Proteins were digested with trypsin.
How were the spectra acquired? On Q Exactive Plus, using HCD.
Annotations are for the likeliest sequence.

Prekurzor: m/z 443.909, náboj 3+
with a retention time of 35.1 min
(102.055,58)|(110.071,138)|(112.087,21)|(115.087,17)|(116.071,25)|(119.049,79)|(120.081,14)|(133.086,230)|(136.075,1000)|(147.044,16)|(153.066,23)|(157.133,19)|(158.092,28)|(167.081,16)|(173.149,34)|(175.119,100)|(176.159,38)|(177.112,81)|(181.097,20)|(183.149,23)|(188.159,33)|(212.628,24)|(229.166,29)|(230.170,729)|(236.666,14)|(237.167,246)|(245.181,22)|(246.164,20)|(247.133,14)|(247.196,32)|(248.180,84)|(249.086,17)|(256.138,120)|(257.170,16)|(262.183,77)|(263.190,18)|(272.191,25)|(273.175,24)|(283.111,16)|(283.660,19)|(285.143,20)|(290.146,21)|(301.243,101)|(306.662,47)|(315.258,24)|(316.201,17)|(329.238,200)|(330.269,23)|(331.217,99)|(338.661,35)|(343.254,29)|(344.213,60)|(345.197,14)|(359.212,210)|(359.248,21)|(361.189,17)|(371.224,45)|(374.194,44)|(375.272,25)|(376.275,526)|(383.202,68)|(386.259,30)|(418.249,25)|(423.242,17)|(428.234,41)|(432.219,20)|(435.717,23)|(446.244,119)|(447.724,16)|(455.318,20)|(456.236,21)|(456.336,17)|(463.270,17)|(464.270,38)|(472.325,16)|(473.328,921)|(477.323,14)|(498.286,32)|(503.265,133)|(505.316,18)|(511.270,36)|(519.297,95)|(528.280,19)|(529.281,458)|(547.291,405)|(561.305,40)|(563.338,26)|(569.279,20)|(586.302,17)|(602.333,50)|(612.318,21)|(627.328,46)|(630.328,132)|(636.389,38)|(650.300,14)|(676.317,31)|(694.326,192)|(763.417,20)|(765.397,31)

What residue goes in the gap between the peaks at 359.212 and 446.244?
The step is 87.032; serine (S) has residue mass 87.032 and matches it.

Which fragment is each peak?
y1 (376.275) | y2 (473.328) | y2^2 (237.167) | y3 (636.389) | b1 (359.212) | b2 (446.244) | b3 (547.291) | b4 (694.326) | y1-NH3 (359.248) | y2-H2O (455.318) | b2-H2O (428.234) | b3-H2O (529.281) | b4-CH4SO (630.328) | b4-H2O (676.317) | a1 (331.217) | a2 (418.249) | a3 (519.297) | E immonium (102.055) | Y immonium (136.075) | whole tag (230.170)

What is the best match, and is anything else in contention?
#1 [+229.1629]-ESTM[+15.9949]YPK[+229.1629]	confident

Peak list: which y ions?
y1, y2 and y3.

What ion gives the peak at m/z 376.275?
The ion y1 gives the peak at m/z 376.275; it corresponds to the last residue (K), charge 1+.

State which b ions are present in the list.
b1, b2, b3 and b4.

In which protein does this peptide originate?
Protein RCC2 (Rcc2, Q8BK67), residues 414 to 420.